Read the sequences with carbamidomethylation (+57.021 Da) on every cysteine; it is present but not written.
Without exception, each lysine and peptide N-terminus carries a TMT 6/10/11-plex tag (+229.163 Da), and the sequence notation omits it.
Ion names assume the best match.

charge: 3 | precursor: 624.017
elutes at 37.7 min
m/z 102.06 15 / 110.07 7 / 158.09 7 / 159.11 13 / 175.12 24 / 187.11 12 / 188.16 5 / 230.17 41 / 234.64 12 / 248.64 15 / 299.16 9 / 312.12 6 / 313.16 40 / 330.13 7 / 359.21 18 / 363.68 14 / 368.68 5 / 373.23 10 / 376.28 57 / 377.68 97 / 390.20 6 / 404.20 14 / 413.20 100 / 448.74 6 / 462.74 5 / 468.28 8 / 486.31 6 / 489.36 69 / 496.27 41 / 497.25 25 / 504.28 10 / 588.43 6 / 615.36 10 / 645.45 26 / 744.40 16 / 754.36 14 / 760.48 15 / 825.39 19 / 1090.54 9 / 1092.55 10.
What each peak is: 413.20 b5++, 377.68 b4++, 489.36 y2, 376.28 y1, 496.27 b2, 230.17 tag ion, 313.16 b3++, 645.45 y4, 497.25 b7-H2O++, 825.39 b5, 359.21 b1, 102.06 Imm-E, 248.64 b2++, 760.48 y5, 754.36 b4, 404.20 b5-H2O++, 159.11 internal VS-CO, 187.11 internal VS, 1092.55 b8-H2O, 468.28 a2, 110.07 Imm-H, 330.13 internal EEA, 588.43 y3, 312.12 internal EEA-H2O, 462.74 b6++, 368.68 b4-H2O++
Possible peptides:
* EHEEAVSVDGVLK - secure
Modifications: only the fixed ones | Bonds covered: 11 of 12 | Order taken from the database: S7-V8

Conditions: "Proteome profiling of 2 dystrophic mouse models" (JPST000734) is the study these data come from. Origin (species): Mus musculus. Recorded for this sample: strain: C57BL/6 background; material: tibialis anterior muscle; health: mixed: healthy and Duchenne muscular dystrophy models; time: 16 weeks of age; multiplexed genotypes: wild type, mdx, mdx52 (3 mice each); fraction: IEF fraction 36. The digesting enzyme was trypsin. Run on Q Exactive, fragmented with HCD.